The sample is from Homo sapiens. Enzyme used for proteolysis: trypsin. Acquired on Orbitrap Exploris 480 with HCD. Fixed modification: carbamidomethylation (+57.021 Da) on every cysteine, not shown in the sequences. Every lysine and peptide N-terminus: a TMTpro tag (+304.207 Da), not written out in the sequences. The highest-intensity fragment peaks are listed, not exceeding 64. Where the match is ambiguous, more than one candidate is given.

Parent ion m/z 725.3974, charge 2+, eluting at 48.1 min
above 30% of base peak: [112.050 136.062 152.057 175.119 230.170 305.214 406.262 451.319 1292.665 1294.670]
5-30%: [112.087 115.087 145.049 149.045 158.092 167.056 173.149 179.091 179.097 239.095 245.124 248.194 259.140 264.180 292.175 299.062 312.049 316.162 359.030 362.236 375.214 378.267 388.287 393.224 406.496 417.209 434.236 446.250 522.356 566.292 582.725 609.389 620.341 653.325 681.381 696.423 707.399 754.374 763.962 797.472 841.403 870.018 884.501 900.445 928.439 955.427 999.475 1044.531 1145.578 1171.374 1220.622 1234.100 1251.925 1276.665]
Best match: TCSTSSAK 0.99
Modified residues: only the fixed ones | Formula: C47[13C]14H106N12[15N]4O21S | Calculated mass: 1448.7790 Da | Precursor mass error: +0.8 ppm | Share of listed intensity explained: 27% | Cleavages seen: 7 of 7 | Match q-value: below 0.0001 | Protein: Arf-GAP with SH3 domain, ANK repeat and PH domain-containing protein 1 (ASAP1, Q9ULH1) | Neutral mass: 1448.780 Da | Order not fixed by the main ion series: none
Fragment assignments:
* 305.21 = cleaved tag
* 378.27 = a_1
* 406.26 = b_1
* 434.24 = y_6-NH3^2+
* 451.32 = y_1
* 522.36 = y_2
* 566.29 = b_2
* 609.39 = y_3
* 653.33 = b_3
* 696.42 = y_4
* 754.37 = b_4
* 797.47 = y_5
* 841.40 = b_5
* 884.50 = y_6
* 900.45 = a_6
* 928.44 = b_6
* 999.48 = b_7
* 1044.53 = y_7